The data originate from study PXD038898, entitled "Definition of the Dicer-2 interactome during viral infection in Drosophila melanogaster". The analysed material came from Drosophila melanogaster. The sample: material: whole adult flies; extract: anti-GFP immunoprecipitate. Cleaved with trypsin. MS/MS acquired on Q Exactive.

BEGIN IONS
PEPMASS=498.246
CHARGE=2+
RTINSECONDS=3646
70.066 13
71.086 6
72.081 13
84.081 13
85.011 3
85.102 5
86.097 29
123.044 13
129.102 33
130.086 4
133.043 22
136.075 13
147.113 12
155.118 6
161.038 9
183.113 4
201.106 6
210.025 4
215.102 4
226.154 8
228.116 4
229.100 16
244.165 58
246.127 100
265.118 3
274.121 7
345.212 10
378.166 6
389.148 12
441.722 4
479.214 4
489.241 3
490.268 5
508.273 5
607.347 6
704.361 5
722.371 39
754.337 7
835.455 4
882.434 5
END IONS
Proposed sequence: C[+57.0215]IDVYTPK
Est. probability: 99%
Chemical formula: C44H70N10O14S
Explained intensity: 82%
Cleavages seen: 7 of 7
Precursor neutral mass: 994.477 Da
Ions assigned:
  246.127 a2
  244.165 y2
  722.371 y6
  129.102 y1-18
  86.097 imm(L/I)
  133.043 a1
  136.075 imm(Y)
  70.066 imm(P)
  72.081 imm(V)
  84.081 imm(K-17)
  389.148 b3
  147.113 y1
  345.212 y3
  226.154 y2-18
  274.121 b2
  607.347 y5
  378.166 int(DVY)
  508.273 y4
  704.361 y6-18
  490.268 y4-18
  835.455 y7
  479.214 int(DVYT)
  130.086 y1-17
  215.102 int(DV)
  489.241 parent-18^2
  265.118 int(YT)